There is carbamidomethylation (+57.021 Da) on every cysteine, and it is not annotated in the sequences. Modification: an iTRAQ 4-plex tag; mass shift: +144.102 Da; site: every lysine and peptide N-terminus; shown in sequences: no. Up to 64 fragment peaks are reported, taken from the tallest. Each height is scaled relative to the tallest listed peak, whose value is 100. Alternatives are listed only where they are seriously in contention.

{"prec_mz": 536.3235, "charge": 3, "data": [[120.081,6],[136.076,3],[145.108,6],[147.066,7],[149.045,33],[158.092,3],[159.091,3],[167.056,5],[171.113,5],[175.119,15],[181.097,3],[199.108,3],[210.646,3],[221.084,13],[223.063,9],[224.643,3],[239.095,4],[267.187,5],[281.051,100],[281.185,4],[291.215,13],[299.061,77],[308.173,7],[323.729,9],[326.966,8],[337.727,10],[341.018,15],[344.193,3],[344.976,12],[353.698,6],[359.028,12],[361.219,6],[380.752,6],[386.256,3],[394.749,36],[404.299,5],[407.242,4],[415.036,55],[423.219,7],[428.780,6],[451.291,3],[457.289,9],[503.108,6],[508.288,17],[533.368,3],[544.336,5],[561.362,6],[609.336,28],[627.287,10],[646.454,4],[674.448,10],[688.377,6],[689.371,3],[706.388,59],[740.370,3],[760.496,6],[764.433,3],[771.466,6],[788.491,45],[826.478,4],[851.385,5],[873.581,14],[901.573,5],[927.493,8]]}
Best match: RFILNLPTFSVR [99%]
Modifications: only the fixed ones; Elemental formula: C73[13C]3H123N20[15N]O17; Calculated mass: 1605.9477 Da; Error: +0.6 ppm; Bond coverage: 9 of 11; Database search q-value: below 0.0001; Taxon: Mus musculus
Annotated peaks:
120.081 → immonium F
145.108 → cleaved tag
158.092 → y1-17
175.119 → y1
224.643 → b2^2
281.185 → b3^2
337.727 → b4^2
344.193 → y3-17
353.698 → y6^2
361.219 → y3
394.749 → b5^2
451.291 → b6^2
508.288 → y4
533.368 → a3
544.336 → b3-17
561.362 → b3
609.336 → y5
646.454 → a4
674.448 → b4
688.377 → y6-18
706.388 → y6
760.496 → a5
771.466 → b5-17
788.491 → b5
873.581 → a6
901.573 → b6

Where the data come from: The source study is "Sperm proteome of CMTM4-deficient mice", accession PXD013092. The origin of the sample is Mus musculus. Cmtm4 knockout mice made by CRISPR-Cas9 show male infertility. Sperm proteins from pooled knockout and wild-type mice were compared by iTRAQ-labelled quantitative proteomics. Experimental condition: material: sperm; itraq mix: Cmtm4 knockout and wild type. Enzyme: trypsin. Spectrometer: Q Exactive.